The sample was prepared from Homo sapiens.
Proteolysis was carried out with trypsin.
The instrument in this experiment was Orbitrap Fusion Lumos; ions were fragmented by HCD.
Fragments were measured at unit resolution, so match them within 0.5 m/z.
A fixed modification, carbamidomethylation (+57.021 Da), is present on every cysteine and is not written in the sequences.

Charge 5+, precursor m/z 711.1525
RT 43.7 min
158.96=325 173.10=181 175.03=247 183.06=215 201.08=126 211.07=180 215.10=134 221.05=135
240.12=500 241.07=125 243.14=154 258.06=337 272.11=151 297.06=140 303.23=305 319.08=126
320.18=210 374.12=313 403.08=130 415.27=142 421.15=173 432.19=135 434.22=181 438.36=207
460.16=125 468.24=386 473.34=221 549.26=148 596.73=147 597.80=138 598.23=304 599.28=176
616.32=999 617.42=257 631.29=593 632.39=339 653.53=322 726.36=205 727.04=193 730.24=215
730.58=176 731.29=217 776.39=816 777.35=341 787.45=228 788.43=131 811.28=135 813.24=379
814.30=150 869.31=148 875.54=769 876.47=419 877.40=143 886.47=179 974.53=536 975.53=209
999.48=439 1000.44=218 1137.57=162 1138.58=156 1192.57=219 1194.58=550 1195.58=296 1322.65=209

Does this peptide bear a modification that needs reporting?
None.

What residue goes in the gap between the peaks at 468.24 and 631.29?
The observed gap, 163.05, agrees with the residue mass of tyrosine (Y), 163.06.

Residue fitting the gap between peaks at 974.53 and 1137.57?
The residue mass of tyrosine (Y) is 163.06, which matches the gap of 163.04.

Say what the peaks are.
175.03 y1, 240.12 b2-H2O, 258.06 b2, 303.23 y2, 415.27 y3-NH3, 432.19 y3, 438.36 y7^2, 468.24 b4, 616.32 y5, 617.42 y5 iso1, 631.29 b5, 776.39 y6, 777.35 y6 iso1, 787.45 b7, 788.43 b7 iso1, 875.54 y7, 876.47 y7 iso1, 886.47 b8, 974.53 y8, 975.53 y8 iso1, 1137.57 y9, 1194.58 y10, 1195.58 y10 iso1, 1322.65 y11

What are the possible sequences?
KEPLYVGVDDDKANATVDGLEQGYVVCPSEKR
Probability correct: 0.99
Not ruled out: none in contention

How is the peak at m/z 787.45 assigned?
m/z 787.45 is labelled b7, which refers to the first 7 residues (KEPLYVG), charge 1+.